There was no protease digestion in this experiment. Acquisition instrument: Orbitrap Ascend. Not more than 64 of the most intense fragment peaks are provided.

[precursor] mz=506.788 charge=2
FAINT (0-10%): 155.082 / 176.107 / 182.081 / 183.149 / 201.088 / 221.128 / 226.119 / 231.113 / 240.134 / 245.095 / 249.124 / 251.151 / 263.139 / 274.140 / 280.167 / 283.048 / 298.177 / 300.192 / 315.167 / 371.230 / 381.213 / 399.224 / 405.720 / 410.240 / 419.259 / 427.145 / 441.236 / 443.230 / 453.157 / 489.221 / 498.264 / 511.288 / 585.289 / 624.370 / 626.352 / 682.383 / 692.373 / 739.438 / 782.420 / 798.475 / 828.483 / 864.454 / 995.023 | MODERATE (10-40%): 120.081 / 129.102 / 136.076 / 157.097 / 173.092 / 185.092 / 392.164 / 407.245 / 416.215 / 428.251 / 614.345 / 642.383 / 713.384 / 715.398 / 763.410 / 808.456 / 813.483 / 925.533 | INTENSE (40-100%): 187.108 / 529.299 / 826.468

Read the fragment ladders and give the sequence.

The precursor is at m/z 506.788, its charge is 2+, and its neutral mass is 1011.561 Da.

y series from the C-terminal end, starting value H2O + H+ (19.018):
y2 187.108: +168.090 = a gap that fits A + P (order open)
y3 300.192: +113.084 = L/I
y ion 614.345: +314.153 = a gap that fits Q + W (order open)
y ion 715.398: +101.053 = T
y ion 828.483: +113.085 = L/I
y ion 925.533: +97.050 = P
Subtracting the last y ion from MH+: 87.04 = S

The b ladder begins at 1.007 (a proton) and is read from the N-terminus:
b2 185.092: +184.085 = a gap that fits P + S (order open)
b3 298.177: +113.085 = L/I
b4 399.224: +101.047 = T
b ion 585.289: +186.065 = a gap that fits W, or A + D, or E + G (order open)
b ion 713.384: +128.095 = K
b ion 826.468: +113.084 = L/I
Gap from the last b ion to MH+ - H2O: 168.09 = a gap that fits A + P (order open)

Together the steps give SPLT[gap 186.065]KL[gap 168.090], with each open stretch written as its mass. Any L could be I.

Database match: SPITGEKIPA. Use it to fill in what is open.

186.065 Da is GE, whose residues add up to 186.064.
168.090 Da is PA, whose residues add up to 168.090.
Total: 1011.560 Da calculated, 1011.561 Da from the precursor.

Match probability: 99%
Interpreted peaks:
m/z 187.108: y2 +PA
m/z 300.192: y3 +I
m/z 614.345: y6 +GEK
m/z 715.398: y7 +T
m/z 828.483: y8 +I
m/z 925.533: y9 +P
m/z 185.092: b2 +SP
m/z 298.177: b3 +I
m/z 399.224: b4 +T
m/z 585.289: b6 +GE
m/z 713.384: b7 +K
m/z 826.468: b8 +I
m/z 280.167: b3-H2O
m/z 381.213: b4-H2O
m/z 808.456: b8-H2O
m/z 157.097: a2
m/z 371.230: a4
m/z 798.475: a8
m/z 315.167: GEK internal
m/z 416.215: TGEK internal
m/z 428.251: GEKI internal
m/z 626.352: PITGEK internal